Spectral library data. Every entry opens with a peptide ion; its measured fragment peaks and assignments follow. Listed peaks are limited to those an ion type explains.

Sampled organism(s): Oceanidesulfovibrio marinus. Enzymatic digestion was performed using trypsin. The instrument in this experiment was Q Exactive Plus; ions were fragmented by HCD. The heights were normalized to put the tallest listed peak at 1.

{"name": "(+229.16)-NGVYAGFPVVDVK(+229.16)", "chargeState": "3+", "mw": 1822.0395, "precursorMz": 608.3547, "peaks": [[120.081, 1.000, "F immonium"], [136.076, 0.065, "Y immonium"], [169.133, 0.563, "int PV-28"], [187.107, 0.019, "int VD-28"], [197.128, 0.463, "int PV"], [215.102, 0.029, "int VD"], [230.170, 0.082, "whole tag"], [292.128, 0.020, "int YAG"], [296.196, 0.092, "int PVV"], [314.171, 0.013, "int VVD"], [344.213, 0.023, "b_1"], [376.275, 0.432, "y_1"], [401.233, 0.028, "b_2"], [411.223, 0.141, "int PVVD"], [443.283, 0.183, "y_6^2"], [472.307, 0.046, "a_3"], [475.343, 0.482, "y_2"], [482.296, 0.020, "b_3-18"], [500.302, 0.208, "b_3"], [510.291, 0.011, "int PVVDV"], [590.371, 0.539, "y_3"], [635.372, 0.016, "a_4"], [663.365, 0.198, "b_4"], [671.426, 0.013, "y_4-18"], [689.439, 0.528, "y_4"], [706.409, 0.014, "a_5"], [734.404, 0.123, "b_5"], [788.509, 0.115, "y_5"], [791.425, 0.750, "b_6"], [885.560, 0.219, "y_6"], [910.498, 0.220, "a_7"], [938.493, 0.453, "b_7"], [1134.617, 0.018, "b_9"]]}
Estimated confidence: firm

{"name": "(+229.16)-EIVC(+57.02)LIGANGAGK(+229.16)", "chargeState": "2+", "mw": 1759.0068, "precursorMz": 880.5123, "peaks": [[133.043, 0.059, "C(cam) immonium"], [230.170, 1.000, "whole tag"], [331.217, 0.101, "a_1"], [359.212, 0.516, "b_1"], [376.275, 0.741, "y_1"], [433.296, 0.281, "y_2"], [444.301, 0.116, "a_2"], [472.296, 0.556, "b_2"], [504.335, 0.096, "y_3"], [543.370, 0.061, "a_3"], [561.356, 0.198, "y_4"], [571.364, 0.454, "b_3"], [675.398, 0.246, "y_5"], [703.401, 0.074, "a_4"], [731.395, 0.364, "b_4"], [746.437, 0.154, "y_6"], [786.432, 0.047, "y_7-17"], [803.457, 0.778, "y_7"], [816.480, 0.165, "a_5"], [844.480, 0.421, "b_5"], [871.503, 0.130, "p-18^2"], [872.001, 0.316, "p-17^2"], [916.541, 0.333, "y_8"], [957.564, 0.392, "b_6"], [1014.585, 0.123, "b_7"], [1029.624, 0.118, "y_9"], [1085.625, 0.093, "b_8"], [1189.657, 0.250, "y_10"], [1199.667, 0.053, "b_9"], [1256.680, 0.031, "b_10"], [1288.718, 0.142, "y_11"], [1327.725, 0.050, "b_11"], [1401.812, 0.079, "y_12"]]}
Estimated confidence: firm